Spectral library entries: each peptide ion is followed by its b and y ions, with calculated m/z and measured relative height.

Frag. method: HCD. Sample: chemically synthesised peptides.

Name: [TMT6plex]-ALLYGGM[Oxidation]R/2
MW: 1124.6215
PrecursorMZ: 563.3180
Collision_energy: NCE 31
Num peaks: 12
175.119 100 y1
301.207 64 b1
414.291 73 b2
436.197 8 y4
527.375 91 b3
599.261 21 y5
690.439 70 b4
712.345 25 y6
747.460 38 b5
804.482 93 b6
825.429 26 y7
951.517 27 b7

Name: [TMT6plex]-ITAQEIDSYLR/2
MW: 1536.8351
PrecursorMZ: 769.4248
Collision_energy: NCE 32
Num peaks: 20
175.119 32 y1
288.203 2 y2
343.254 42 b1
444.302 15 b2
451.266 3 y3
515.339 12 b3
538.298 100 y4
643.398 12 b4
653.325 4 y5
766.409 14 y6
772.440 31 b5
885.524 10 b6
895.452 6 y7
1000.551 67 b7
1023.511 9 y8
1087.583 14 b8
1094.548 16 y9
1195.595 56 y10
1250.647 10 b9
1363.731 11 b10

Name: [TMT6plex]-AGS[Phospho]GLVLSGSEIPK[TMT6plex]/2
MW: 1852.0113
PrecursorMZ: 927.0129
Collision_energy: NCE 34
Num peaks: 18
301.207 8 b1
358.229 6 b2
376.276 26 y1
473.328 100 y2
525.227 1 b3
586.413 9 y3
695.333 4 b5
715.455 2 y4
794.401 7 b6
802.487 3 y5
859.509 6 y6
907.485 3 b7
946.541 8 y7
1059.625 6 y8
1158.693 4 y9
1267.613 2 b11
1328.799 4 y11
1380.697 3 b12

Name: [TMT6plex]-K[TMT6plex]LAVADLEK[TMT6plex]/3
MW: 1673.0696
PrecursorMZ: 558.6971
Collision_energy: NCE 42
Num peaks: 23
294.218 28 b1++
350.760 46 b2++
376.276 67 y1
386.278 100 b3++
435.812 29 b4++
471.331 14 b5++
505.318 29 y2
528.845 88 b6++
585.387 10 b7++
618.402 36 y3
649.908 8 b8++
700.512 7 b2
733.429 17 y4
771.549 9 b3
804.466 22 y5
870.618 5 b4
903.535 10 y6
941.655 2 b5
974.572 7 y7
1056.682 11 b6
1087.656 5 y8
1169.766 1 b7
1298.808 2 b8

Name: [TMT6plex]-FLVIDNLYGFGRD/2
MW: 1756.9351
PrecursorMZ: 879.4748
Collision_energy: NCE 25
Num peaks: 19
347.167 8 y3
377.239 44 b1
490.323 46 b2
494.236 5 y4
551.257 17 y5
589.391 38 b3
702.475 16 b4
714.321 8 y6
812.956 36 b12++
817.502 100 b5
827.405 3 y7
931.545 6 b6
941.448 90 y8
1044.629 13 b7
1056.474 17 y9
1169.559 24 y10
1207.692 7 b8
1268.627 21 y11
1381.711 18 y12

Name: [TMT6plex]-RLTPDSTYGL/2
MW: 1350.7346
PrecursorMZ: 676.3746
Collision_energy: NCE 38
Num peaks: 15
132.102 16 y1
189.123 23 y2
352.187 9 y3
386.271 12 b1
406.745 100 b5++
450.261 22 b6++
499.355 4 b2
500.785 39 b7++
582.317 20 b8++
600.403 7 b3
610.827 24 b9++
752.346 3 y7
812.483 28 b5
899.515 8 b6
1000.562 19 b7

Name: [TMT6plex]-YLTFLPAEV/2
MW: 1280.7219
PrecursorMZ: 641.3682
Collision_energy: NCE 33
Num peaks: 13
118.086 3 y1
247.129 7 y2
318.166 3 y3
393.234 5 b1
415.219 40 y4
506.318 8 b2
528.303 1 y5
607.365 22 b3
754.434 79 b4
867.518 100 b5
964.570 2 b6
1035.608 9 b7
1164.650 2 b8

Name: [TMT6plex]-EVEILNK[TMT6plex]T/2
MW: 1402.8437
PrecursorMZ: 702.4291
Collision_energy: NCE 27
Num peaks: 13
359.213 37 b1
458.281 25 b2
477.323 11 y2
587.324 41 b3
591.366 29 y3
642.900 100 b7++
700.408 39 b4
704.450 40 y4
813.492 25 b5
817.534 30 y5
927.535 10 b6
946.577 27 y6
1045.646 33 y7

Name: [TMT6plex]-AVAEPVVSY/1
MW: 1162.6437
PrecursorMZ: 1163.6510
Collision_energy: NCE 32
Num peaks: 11
269.113 2 y2
301.207 23 b1
368.182 2 y3
400.276 35 b2
471.313 43 b3
564.303 5 y5
600.355 100 b4
697.408 22 b5
796.477 33 b6
895.545 16 b7
982.577 5 b8

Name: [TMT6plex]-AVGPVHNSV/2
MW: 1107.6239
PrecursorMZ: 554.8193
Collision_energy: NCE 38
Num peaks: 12
205.118 4 y2
301.207 12 b1
319.161 3 y3
395.742 35 b6++
400.276 15 b2
452.764 28 b7++
456.220 9 y4
457.297 34 b3
496.280 9 b8++
554.350 8 b4
653.418 100 b5
790.477 6 b6

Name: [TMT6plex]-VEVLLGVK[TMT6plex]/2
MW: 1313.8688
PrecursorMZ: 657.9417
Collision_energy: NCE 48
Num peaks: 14
329.239 35 b1
376.276 36 y1
458.281 100 b2
475.344 9 y2
532.366 29 y3
557.350 54 b3
645.450 16 y4
670.434 32 b4
758.534 7 y5
783.518 8 b5
840.539 10 b6
857.602 2 y6
939.608 1 b7
986.645 2 y7

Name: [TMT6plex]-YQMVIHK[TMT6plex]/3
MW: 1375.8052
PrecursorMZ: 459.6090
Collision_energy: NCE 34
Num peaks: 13
257.171 100 y2++
313.713 16 y3++
363.247 2 y4++
376.276 80 y1
393.234 8 b1
501.276 2 b6++
513.335 100 y2
521.292 64 b2
626.419 31 y3
652.333 71 b3
725.487 3 y4
751.401 50 b4
864.485 15 b5